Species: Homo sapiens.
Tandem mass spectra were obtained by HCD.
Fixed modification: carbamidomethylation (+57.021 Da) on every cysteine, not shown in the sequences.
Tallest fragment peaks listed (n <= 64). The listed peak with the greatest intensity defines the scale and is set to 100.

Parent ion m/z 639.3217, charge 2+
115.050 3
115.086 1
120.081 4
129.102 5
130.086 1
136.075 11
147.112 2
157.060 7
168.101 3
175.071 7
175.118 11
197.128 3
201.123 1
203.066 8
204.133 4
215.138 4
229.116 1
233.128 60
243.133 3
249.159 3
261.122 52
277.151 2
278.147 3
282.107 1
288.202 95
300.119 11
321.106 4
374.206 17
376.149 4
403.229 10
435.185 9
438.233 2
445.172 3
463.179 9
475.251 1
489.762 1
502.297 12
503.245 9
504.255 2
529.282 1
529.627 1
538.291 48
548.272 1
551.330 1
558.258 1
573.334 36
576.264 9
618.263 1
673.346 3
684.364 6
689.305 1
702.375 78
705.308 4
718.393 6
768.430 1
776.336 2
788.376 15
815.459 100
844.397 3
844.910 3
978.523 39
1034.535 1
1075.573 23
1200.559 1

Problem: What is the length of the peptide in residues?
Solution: 11 residues.

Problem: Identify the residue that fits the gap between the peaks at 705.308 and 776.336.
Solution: The gap amounts to 71.028; the matching residue is alanine (A) at residue mass 71.037.

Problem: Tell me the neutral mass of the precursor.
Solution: It is 1276.629 Da, since (m/z − 1.00728) × 2 gives that value.

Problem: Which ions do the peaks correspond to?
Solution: imm Y (136.075), a2 (175.071), y1 (175.118), internal DI-CO (201.123), b2 (203.066), internal LE-CO (215.138), internal DI (229.116), internal PY-CO (233.128), internal LE (243.133), internal YL-CO (249.159), internal PY (261.122), internal YL (277.151), b3-H2O (282.107), y2 (288.202), b3 (300.119), internal PYL (374.206), internal DPY (376.149), y3 (403.229), a4 (435.185), b4-H2O (445.172), b4 (463.179), y8++ (489.762), y4 (502.297), internal PYLE (503.245), y9-H2O++ (529.282), y9++ (538.291), a5 (548.272), b5-H2O (558.258), y5 (573.334), b5 (576.264), y6-H2O (684.364), y6 (702.375), b6 (705.308), b7 (776.336), y7 (815.459), y8 (978.523), y9 (1075.573)

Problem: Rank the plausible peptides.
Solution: SDPYLEAVDIR, firm, 99%